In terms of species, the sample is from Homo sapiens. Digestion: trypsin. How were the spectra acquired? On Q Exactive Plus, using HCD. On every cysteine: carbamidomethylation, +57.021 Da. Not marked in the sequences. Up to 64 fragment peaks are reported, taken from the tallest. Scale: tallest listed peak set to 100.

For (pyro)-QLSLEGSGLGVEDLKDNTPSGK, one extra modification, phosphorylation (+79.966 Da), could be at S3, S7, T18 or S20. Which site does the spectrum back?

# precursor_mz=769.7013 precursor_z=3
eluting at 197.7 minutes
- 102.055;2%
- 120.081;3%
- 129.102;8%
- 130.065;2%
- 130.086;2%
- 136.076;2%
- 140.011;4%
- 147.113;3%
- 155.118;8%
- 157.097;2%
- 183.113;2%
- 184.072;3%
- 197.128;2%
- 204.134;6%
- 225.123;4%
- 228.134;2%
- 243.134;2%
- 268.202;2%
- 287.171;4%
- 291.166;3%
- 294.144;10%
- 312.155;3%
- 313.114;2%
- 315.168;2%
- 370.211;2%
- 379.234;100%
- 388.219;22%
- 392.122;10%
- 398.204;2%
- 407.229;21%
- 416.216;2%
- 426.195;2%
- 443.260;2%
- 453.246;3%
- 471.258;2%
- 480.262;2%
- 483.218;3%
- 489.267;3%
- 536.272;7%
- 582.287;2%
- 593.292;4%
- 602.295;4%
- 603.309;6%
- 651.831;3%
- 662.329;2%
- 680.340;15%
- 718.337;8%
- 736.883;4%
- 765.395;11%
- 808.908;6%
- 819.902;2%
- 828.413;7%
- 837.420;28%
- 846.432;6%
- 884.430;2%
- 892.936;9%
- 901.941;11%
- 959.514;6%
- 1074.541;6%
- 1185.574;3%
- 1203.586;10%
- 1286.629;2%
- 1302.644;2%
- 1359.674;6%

S3 accounts for b3 at 392.122, y17^2+ at 837.420 and y18^2+ at 901.941, which S7 cannot do. Judged by y13^2+ at 680.340, y15^2+ at 765.395 and y17^2+ at 837.420, the fit is to S3 and not to T18. Take y4 at 388.219, y13^2+ at 680.340 and y17^2+ at 837.420: this evidence fits S3 and not S20. The peptide is (pyro)-QLS(ph)LEGSGLGVEDLKDNTPSGK, with the modification on S3.

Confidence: near certain
What each peak is:
102.055,immonium E
129.102,y1-H2O
130.086,y1-NH3
147.113,y1
157.097,GV internal
197.128,a2
204.134,y2
225.123,b2
228.134,GLG internal
243.134,LE internal
291.166,y3
294.144,b3-H3PO4
315.168,GSGL internal
370.211,y4-H2O
388.219,y4
392.122,b3
407.229,b4-H3PO4
471.258,y5-H2O
480.262,y9^2+
489.267,y5
536.272,b5-H3PO4
593.292,b6-H3PO4
602.295,y11^2+
603.309,y6
651.831,y12^2+
680.340,y13^2+
718.337,y7
736.883,y14^2+
765.395,y15^2+
808.908,y16^2+
828.413,y8-H2O
837.420,y17^2+
846.432,y8
892.936,y18-H2O^2+
901.941,y18^2+
959.514,y9
1074.541,y10
1185.574,y11-H2O
1203.586,y11
1302.644,y12
1359.674,y13